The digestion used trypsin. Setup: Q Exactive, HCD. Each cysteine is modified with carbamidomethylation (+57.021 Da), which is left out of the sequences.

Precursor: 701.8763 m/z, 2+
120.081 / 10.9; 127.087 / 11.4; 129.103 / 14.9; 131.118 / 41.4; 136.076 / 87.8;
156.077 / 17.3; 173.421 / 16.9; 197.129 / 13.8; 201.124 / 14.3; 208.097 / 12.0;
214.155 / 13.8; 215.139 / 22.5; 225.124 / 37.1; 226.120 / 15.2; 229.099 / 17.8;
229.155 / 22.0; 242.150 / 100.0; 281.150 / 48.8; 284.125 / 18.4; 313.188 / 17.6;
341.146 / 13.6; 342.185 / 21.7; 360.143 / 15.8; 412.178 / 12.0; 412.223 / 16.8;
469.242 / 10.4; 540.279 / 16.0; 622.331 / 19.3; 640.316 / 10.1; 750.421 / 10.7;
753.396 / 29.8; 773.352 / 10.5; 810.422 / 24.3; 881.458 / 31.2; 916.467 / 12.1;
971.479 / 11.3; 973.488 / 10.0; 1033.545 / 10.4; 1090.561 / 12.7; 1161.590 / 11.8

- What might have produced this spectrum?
  IQAGPADKPMIYV
Confidence: very high
Other possibilities: none close

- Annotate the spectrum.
  281.150 is y2; 622.331 is y5; 750.421 is y6; 1033.545 is y9; 1090.561 is y10; 1161.590 is y11; 242.150 is b2; 313.188 is b3; 225.124 is b2-NH3; 214.155 is a2; 226.120 is int(AGP); 229.099 is int(PM); 284.125 is int(PAD); 341.146 is int(GPAD); 342.185 is int(PMI); 412.223 is int(PADK); 640.316 is int(PADKPM); 136.076 is imm(Y)

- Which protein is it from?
  Heat shock 70 kDa protein 1 (HSP70-1, P22953), residues 97 to 109 (not unique: other genes encoding it, 1).

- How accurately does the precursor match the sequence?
  From the calculated m/z, 701.8736, an error of +3.9 ppm follows.